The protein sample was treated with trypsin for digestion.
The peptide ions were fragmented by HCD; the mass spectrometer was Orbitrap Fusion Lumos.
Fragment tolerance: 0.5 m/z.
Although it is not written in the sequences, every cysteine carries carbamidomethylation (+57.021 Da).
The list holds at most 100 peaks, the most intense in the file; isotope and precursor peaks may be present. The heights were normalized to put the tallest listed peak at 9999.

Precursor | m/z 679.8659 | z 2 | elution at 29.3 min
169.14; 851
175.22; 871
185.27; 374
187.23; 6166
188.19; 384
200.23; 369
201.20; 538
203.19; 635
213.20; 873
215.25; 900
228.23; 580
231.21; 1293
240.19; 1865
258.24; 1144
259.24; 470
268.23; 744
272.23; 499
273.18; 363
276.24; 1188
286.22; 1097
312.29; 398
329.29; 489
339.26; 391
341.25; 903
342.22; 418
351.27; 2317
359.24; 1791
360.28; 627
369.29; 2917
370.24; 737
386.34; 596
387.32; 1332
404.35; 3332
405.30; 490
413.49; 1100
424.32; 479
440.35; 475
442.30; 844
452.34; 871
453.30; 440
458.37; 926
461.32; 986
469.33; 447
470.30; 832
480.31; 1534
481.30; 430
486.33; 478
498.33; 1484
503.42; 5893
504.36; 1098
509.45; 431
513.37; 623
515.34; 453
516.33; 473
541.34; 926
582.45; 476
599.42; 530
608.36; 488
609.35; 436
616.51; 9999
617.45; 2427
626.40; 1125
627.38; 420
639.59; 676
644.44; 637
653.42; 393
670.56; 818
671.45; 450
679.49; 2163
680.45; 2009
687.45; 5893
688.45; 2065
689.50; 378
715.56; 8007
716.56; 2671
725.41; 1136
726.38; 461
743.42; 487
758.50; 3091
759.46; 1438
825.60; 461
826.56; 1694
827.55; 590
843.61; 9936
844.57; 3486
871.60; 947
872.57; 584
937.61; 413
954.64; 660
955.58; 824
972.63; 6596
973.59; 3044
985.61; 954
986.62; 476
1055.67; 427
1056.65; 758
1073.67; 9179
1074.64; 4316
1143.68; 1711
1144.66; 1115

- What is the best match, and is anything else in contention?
    EGVTEQVIVQTR	0.99

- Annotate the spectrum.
  616.51 y5; 843.61 y7; 1073.67 y9; 715.56 y6; 972.63 y8; 187.23 b2; 503.42 y4; 1074.64 y9 isotope; 844.57 y7 isotope; 404.35 y3; 973.59 y8 isotope; 369.29 b4-H2O; 716.56 y6 isotope; 617.45 y5 isotope; 359.24 a4; 826.56 y7-NH3; 498.33 b5-H2O; 387.32 b4; 276.24 y2; 258.24 a3 or y2-H2O; 725.41 b7-H2O; 626.40 b6-H2O; 504.36 y4 isotope; 286.22 b3; 175.22 y1; 169.14 b2-H2O; 955.58 b9; 1056.65 y9-NH3; 268.23 b3-H2O; 954.64 y8-H2O; 644.44 b6; 386.34 y3-H2O; 827.55 y7-NH3 isotope; 599.42 y5-NH3; 405.30 y3 isotope; 743.42 b7; 486.33 y4-NH3; 516.33 b5; 825.60 y7-H2O; 937.61 b9-H2O

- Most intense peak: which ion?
  m/z 616.51 = y5; the last 5 residues (IVQTR), charge 1+.

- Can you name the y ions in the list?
  y1, y2, y3, y4, y5, y6, y7, y8 and y9.

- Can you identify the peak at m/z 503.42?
  Identity of m/z 503.42: y4 - the last 4 residues (VQTR), charge 1+.